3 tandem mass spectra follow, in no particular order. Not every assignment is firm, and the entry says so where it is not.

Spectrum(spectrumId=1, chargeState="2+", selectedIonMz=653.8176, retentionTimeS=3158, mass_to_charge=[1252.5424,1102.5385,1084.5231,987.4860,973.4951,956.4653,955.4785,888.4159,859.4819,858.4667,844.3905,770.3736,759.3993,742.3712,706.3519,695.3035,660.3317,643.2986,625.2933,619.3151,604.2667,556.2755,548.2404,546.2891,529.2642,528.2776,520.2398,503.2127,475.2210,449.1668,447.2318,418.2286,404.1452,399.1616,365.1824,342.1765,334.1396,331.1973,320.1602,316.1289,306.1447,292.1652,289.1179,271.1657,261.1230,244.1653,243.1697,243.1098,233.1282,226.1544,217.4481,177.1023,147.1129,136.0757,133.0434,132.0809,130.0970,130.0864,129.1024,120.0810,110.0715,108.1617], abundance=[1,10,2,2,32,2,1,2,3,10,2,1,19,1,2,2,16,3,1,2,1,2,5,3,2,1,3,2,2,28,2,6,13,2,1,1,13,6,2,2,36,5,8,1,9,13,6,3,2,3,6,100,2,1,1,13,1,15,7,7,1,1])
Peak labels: 147.1129 [y1 +K]; 244.1653 [y2 +P]; 331.1973 [y3 +S]; 418.2286 [y4 +S]; 546.2891 [y5 +Q]; 660.3317 [y6 +N]; 759.3993 [y7 +V]; 858.4667 [y8 +V]; 973.4951 [y9 +D]; 1102.5385 [y10 +E]; 334.1396 [b2 +[Carbamidomethyl]-FE]; 449.1668 [b3 +D]; 548.2404 [b4 +V]; 129.1024 [y1-H2O]; 130.0864 [y1-NH3]; 226.1544 [y2-H2O]; 528.2776 [y5-H2O]; 529.2642 [y5-NH3]; 643.2986 [y6-NH3]; 742.3712 [y7-NH3]; 955.4785 [y9-H2O]; 956.4653 [y9-NH3]; 1084.5231 [y10-H2O]; 316.1289 [b2-H2O]; 177.1023 [a1]; 306.1447 [a2]; 520.2398 [a4]; 243.1098 [int. NQ]; 342.1765 [int. VNQ]; 120.0810 [imm F]
Interpretation: [Carbamidomethyl]-FEDVVNQSSPK [0.80]; or none of these [0.20]

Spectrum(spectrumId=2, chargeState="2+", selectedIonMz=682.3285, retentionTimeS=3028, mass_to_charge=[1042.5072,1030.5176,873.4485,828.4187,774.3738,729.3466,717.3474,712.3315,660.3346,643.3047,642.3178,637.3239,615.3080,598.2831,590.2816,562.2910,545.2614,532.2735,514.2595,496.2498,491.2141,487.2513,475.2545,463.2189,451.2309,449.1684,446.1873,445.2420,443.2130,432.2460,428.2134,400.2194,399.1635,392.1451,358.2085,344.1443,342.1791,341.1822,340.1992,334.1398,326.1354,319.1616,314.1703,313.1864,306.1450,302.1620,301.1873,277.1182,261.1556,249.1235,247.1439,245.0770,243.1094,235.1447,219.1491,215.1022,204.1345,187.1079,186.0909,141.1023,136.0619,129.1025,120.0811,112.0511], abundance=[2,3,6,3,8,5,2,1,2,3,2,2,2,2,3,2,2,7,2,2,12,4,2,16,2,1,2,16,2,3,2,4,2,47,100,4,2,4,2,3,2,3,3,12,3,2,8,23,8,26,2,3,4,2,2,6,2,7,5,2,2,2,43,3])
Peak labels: 261.1556 [y2 +KN]; 358.2085 [y3 +P]; 445.2420 [y4 +S]; 532.2735 [y5 +S]; 660.3346 [y6 +Q]; 774.3738 [y7 +N]; 873.4485 [y8 +V]; 277.1182 [b2 +FE]; 392.1451 [b3 +D]; 491.2141 [b4 +V]; 590.2816 [b5 +V]; 340.1992 [y3-H2O]; 341.1822 [y3-NH3]; 428.2134 [y4-NH3]; 514.2595 [y5-H2O]; 642.3178 [y6-H2O]; 643.3047 [y6-NH3]; 249.1235 [a2]; 463.2189 [a4]; 562.2910 [a5]; 187.1079 [int. DV-CO]; 215.1022 [int. DV]; 243.1094 [int. NQ]; 245.0770 [int. ED]; 313.1864 [int. VVN]; 314.1703 [int. DVV]; 326.1354 [int. EDV-H2O]; 342.1791 [int. VNQ]; 344.1443 [int. EDV]; 400.2194 [int. SSPK]; 443.2130 [int. EDVV]; 120.0811 [imm F]
Interpretation: FEDVVNQSSPKN [0.99]
PTMs: none | Calculated mass: 1362.6416 Da | Protein match: Nucleolysin TIAR (TIAL1, Q01085) | Termini: one end was not made by the enzyme | Residues the ladder does not order: F1-E2, K11-N12

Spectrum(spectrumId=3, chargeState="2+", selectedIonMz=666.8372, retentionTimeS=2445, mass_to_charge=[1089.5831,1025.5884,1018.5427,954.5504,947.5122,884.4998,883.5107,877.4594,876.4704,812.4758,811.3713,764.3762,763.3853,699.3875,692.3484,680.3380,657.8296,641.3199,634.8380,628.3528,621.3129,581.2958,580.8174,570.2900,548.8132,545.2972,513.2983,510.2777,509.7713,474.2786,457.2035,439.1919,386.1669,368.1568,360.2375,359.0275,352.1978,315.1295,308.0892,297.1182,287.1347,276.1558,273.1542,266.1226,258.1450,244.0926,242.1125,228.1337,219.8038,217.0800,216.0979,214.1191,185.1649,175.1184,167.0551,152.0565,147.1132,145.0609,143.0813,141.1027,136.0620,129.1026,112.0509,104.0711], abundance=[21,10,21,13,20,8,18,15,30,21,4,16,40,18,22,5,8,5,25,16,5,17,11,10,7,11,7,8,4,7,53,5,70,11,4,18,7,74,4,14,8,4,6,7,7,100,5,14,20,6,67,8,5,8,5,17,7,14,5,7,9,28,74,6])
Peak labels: 147.1132 [y1 +K]; 360.2375 [y3 +GR]; 474.2786 [y4 +N]; 621.3129 [y5 +M[Oxidation]]; 692.3484 [y6 +A]; 763.3853 [y7 +A]; 876.4704 [y8 +L]; 947.5122 [y9 +A]; 1018.5427 [y10 +A]; 509.7713 [y10²⁺]; 1089.5831 [y11 +A]; 545.2972 [y11²⁺]; 580.8174 [y12²⁺ +A]; 244.0926 [b2 +D[Carbamidomethyl]A]; 315.1295 [b3 +A]; 386.1669 [b4 +A]; 457.2035 [b5 +A]; 570.2900 [b6 +L]; 641.3199 [b7 +A]; 129.1026 [y1-H2O]; 628.3528 [y6-CH4SO]; 699.3875 [y7-CH4SO]; 812.4758 [y8-CH4SO]; 883.5107 [y9-CH4SO]; 954.5504 [y10-CH4SO]; 1025.5884 [y11-CH4SO]; 513.2983 [y11-CH4SO²⁺]; 548.8132 [y12-CH4SO²⁺]; 297.1182 [b3-H2O]; 368.1568 [b4-H2O]; 439.1919 [b5-H2O]; 145.0609 [a1]; 216.0979 [a2]; 287.1347 [a3]; 634.8380 [precursor-CH4SO²⁺]; 657.8296 [precursor-H2O²⁺]; 143.0813 [int. AA]; 214.1191 [int. AAA]
Interpretation: D[Carbamidomethyl]AAAALAAM[Oxidation]NGRK [0.55]; or [Carbamidomethyl]-DAAAALAAM[Oxidation]NGRK [0.35]
Protein match: Nucleolysin TIAR (TIAL1, Q01085)

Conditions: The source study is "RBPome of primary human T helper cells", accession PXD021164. Taxonomy: Homo sapiens. Protease used: trypsin. Fragment spectra were generated by HCD and measured on Q Exactive HF.